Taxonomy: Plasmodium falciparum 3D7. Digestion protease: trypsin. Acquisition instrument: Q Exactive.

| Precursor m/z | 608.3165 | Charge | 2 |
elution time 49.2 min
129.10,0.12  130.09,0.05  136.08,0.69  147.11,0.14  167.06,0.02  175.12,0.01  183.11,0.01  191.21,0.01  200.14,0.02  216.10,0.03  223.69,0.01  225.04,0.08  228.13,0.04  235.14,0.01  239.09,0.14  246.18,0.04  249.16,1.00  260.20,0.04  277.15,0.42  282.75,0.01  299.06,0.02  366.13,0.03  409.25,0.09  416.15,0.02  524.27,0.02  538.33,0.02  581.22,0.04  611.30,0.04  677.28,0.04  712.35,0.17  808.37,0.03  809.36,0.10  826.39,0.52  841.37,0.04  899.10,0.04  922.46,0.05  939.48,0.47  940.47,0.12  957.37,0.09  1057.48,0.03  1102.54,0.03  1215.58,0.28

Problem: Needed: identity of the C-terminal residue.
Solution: K, that is, lysine.

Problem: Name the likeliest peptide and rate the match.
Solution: LYINTSDYVK (0.99)

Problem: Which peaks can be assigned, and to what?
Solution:
249.16 → a2+
136.08 → Y immonium
826.39 → y7+
939.48 → y8+
277.15 → b2+
712.35 → y6+
147.11 → y1+
809.36 → y7-NH3+
409.25 → y3+
130.09 → y1-NH3+
611.30 → y5+
228.13 → IN internal
246.18 → y2+
1102.54 → y9+
216.10 → NT internal
366.13 → SDY internal
524.27 → y4+
200.14 → IN-CO internal

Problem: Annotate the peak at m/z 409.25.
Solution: The signal at m/z 409.25 corresponds to y3+, namely the last 3 residues (YVK), charge 1+.

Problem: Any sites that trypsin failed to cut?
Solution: Zero.

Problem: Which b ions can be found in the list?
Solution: b2.

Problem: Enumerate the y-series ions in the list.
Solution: y1, y2, y3, y4, y5, y6, y7, y8 and y9.